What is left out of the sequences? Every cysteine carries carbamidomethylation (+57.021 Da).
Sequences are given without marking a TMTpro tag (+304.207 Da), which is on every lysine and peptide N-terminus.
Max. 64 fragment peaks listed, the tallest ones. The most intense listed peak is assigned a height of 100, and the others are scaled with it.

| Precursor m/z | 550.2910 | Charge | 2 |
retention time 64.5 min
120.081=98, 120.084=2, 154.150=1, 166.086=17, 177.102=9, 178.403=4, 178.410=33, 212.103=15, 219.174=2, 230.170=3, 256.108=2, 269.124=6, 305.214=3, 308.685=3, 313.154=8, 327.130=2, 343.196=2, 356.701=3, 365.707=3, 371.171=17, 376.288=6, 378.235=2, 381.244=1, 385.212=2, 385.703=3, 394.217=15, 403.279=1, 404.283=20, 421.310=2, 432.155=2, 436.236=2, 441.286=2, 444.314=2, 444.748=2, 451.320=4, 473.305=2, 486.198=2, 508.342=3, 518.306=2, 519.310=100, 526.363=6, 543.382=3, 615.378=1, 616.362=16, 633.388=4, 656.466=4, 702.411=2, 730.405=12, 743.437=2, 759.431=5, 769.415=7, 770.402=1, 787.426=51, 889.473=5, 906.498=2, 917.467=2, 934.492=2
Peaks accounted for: {"immonium F": 120.081, "y1": 166.086, "internal-PN": 212.103, "internal-PNG": 269.124, "tag ion": 305.214, "y2": 313.154, "internal-DPN": 327.130, "a1": 376.288, "b1": 404.283, "b2": 519.310, "b3": 616.362, "a4": 702.411, "b4": 730.405, "a5": 759.431, "b5-H2O": 769.415, "b5-NH3": 770.402, "b5": 787.426, "a6": 906.498, "b6-NH3": 917.467, "b6": 934.492}
Interpretation: VDPNGFF (0.99)
Formula: C46[13C]7H75N9[15N]2O14
Calculated monoisotopic mass: 1098.5671 Da
Cleavages seen: 6 of 6
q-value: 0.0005
Taxon: Homo sapiens
Peptide ends: one end was not made by the enzyme

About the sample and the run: Organism(s): Homo sapiens. Sample details: strain: HCT116; material: cell lysate; extract: soluble fraction after 48-58 °C heat gradient; multiplexed treatments: water control, O-acetyl-ADP-ribose, ADP-ribose, nicotinamide, NAD, AMP (1 mM each). Protein digestion was performed with trypsin. Acquisition: HCD on Orbitrap Fusion Lumos.